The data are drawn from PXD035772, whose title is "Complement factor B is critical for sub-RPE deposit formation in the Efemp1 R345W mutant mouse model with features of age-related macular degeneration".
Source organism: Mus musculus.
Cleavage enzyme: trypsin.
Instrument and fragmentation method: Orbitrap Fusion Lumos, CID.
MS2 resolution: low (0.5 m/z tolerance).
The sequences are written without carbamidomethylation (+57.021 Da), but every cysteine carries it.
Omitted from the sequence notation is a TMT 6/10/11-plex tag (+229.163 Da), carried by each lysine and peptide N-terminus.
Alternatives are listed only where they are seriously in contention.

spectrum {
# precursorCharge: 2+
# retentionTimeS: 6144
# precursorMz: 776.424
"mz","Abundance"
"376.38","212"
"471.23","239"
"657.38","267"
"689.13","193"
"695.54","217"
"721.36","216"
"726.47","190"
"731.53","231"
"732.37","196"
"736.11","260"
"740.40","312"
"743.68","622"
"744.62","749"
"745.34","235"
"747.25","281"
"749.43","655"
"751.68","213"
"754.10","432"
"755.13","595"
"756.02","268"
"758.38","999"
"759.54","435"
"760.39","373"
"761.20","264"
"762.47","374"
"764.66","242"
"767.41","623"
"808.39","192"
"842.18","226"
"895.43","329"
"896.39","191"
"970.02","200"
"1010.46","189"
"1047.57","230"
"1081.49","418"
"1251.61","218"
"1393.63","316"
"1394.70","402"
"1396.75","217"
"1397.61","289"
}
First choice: AGLWSSSEEK
Conf.: 0.99
Next best: nothing close
Modified residues: only the fixed ones
Elemental formula: C63[13C]8H112N14[15N]2O22
Calculated monoisotopic mass: 1550.8346 Da
Cleavages seen: 7 of 9
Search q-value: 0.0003
Fragment ions: parent-H2O(2+) (767.41); y7 (1081.49); y6 (895.43); b4 (657.38); b3 (471.23); b8 (1047.57); y9 (1251.61); y4 (721.36); y1 (376.38); y5 (808.39); y6 13C (896.39); b5-H2O (726.47)